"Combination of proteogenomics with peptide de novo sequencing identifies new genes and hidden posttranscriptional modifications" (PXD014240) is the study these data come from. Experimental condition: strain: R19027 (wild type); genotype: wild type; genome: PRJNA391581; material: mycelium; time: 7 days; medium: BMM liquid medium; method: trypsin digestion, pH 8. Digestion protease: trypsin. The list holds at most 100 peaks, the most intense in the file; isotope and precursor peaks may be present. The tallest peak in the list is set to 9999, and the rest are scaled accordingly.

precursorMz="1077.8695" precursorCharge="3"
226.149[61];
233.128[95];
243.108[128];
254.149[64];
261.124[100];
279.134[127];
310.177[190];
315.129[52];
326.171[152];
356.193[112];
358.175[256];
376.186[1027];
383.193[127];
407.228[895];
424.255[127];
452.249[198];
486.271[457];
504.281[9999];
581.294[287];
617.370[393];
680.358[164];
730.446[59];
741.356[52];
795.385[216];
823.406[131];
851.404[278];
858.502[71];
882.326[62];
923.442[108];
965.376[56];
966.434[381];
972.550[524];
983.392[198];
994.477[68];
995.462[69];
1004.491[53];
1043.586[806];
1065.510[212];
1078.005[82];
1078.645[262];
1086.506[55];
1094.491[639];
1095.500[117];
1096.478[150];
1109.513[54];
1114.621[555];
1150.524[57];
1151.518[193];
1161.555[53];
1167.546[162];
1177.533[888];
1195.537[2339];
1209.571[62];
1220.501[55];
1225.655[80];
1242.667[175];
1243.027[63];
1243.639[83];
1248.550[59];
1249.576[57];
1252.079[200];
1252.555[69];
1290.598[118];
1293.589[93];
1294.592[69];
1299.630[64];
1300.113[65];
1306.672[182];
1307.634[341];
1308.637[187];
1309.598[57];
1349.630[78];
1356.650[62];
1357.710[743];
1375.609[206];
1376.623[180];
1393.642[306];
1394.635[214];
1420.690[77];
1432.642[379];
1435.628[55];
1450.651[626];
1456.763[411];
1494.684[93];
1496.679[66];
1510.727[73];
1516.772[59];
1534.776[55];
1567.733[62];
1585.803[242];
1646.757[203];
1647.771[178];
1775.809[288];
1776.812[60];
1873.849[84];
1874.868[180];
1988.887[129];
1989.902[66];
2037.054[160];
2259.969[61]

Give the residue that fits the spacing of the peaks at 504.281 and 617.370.
Peak-to-peak difference 113.089; matches leucine or isoleucine (L/I), residue mass 113.084.

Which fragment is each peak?
y2 +YK	310.177
y3 +P	407.228
y4 +P	504.281
y5 +L	617.370
y6 +L	730.446
y7 +Q	858.502
y8 +N	972.550
y9 +A	1043.586
y10 +A	1114.621
y11 +Q	1242.667
y12 +D	1357.710
y13 +V	1456.763
y14 +E	1585.803
y19	2037.054
b7	851.404
b8 +D	966.434
b9 +Q	1094.491
b10 +T	1195.537
b12 +PT	1393.642
b13 +G	1450.651
b15 +PV	1646.757
b16 +E	1775.809
b17 +V	1874.868
b18++ +D	995.462
y4-H2O	486.271
y11-NH3	1225.655
b10-H2O	1177.533
b12-H2O	1375.609
b13-H2O	1432.642
b20-NH3++	1086.506
b24-NH3++	1299.630
a7	823.406
a10	1167.546
internal PY-CO	233.128
internal NQ	243.108
internal GPV	254.149
internal PY	261.124
internal DQA	315.129
internal PVE	326.171
internal NQL	356.193
internal PPY	358.175
internal GPVE	383.193
internal PTGPV	452.249
internal PTGPVE	581.294
b9 isotope	1095.500
b12-H2O isotope	1376.623
b12 isotope	1394.635
b15 isotope	1647.771
b16 isotope	1776.812

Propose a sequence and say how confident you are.
VIGEEWHDQTPTGPVEVDQAANQLLPPYK - 99%

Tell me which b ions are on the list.
b7, b8, b9, b10, b12, b13, b15, b16, b17 and b18.